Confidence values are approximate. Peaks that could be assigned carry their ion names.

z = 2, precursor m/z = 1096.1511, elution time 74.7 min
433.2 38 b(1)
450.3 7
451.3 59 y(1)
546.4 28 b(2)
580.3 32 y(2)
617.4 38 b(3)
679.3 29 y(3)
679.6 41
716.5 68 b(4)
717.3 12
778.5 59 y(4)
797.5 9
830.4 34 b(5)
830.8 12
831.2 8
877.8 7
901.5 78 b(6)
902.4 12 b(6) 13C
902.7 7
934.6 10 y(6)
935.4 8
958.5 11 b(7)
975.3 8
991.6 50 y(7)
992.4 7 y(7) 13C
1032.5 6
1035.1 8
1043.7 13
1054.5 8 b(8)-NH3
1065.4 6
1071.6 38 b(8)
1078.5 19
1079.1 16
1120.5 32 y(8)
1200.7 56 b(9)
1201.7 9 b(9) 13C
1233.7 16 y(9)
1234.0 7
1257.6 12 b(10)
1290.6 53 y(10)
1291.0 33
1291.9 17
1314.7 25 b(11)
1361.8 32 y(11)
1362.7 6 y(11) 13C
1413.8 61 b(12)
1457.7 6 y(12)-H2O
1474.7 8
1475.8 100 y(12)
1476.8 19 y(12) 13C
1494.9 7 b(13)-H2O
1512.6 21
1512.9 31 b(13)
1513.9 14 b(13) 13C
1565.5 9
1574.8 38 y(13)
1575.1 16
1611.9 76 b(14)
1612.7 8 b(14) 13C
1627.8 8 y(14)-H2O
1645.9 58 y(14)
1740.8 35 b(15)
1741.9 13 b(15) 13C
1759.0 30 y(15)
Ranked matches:
1. (+304.21)-QIAVNAGLEGGVVVEK(+304.21)	near certain
Modifications: a TMTpro tag on the N-terminus and a TMTpro tag on K16
Chemical formula: C85[13C]14H169N21[15N]4O29
Precursor mass error: +0.3 ppm
Bonds covered: 15 of 15
Species: Streptomyces formicae
Observed mass: 2190.288 Da
Order not fixed by the main ion series: none

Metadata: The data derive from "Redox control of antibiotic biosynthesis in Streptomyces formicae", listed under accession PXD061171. Organism: Streptomyces formicae. Conditions of this sample: material: whole-cell biomass; medium: SFM agar; time: 5 days growth. The digesting enzyme was trypsin. Fragmentation was carried out by CID, with Orbitrap Eclipse as the instrument. Low-resolution MS/MS; allow 0.5 m/z on fragment masses.